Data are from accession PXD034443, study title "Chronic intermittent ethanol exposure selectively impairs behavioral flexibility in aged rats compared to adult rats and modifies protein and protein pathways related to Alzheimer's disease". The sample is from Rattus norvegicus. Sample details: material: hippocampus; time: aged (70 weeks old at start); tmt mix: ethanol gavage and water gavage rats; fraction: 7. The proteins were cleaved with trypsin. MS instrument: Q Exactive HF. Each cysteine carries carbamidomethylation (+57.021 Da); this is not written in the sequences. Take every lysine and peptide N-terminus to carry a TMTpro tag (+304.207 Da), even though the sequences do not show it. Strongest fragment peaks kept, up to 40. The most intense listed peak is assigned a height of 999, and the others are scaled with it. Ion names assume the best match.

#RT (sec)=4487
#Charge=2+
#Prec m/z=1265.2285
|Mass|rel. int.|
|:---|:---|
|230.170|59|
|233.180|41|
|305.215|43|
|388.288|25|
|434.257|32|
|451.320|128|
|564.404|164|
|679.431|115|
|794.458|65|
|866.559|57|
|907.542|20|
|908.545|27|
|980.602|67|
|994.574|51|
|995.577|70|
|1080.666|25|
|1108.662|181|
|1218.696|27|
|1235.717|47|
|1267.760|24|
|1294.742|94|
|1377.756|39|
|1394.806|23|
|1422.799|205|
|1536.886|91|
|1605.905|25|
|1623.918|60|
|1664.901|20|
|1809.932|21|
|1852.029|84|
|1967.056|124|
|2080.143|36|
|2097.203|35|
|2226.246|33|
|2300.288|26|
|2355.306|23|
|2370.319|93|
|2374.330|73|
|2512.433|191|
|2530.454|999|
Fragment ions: {"305.22": "intact tag", "434.26": "b1", "451.32": "y1", "564.40": "y2", "679.43": "y3", "794.46": "y4", "866.56": "b2", "907.54": "y5", "980.60": "b3", "994.57": "y6", "1080.67": "a4", "1108.66": "b4", "1218.70": "y8-NH3", "1235.72": "y8", "1294.74": "b5", "1394.81": "a6", "1422.80": "b6"}
Peptide call: EKNQWQLSLDDLK
Confidence: very high
Formula: C95[13C]21H188N22[15N]6O33; Monoisotopic mass: 2528.4420 Da; Cleavages seen: 12 of 12; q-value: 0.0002; From protein: 2',3'-cyclic-nucleotide 3'-phosphodiesterase (Cnp, P13233); Position in protein: 162-174; Residues the ladder does not order: none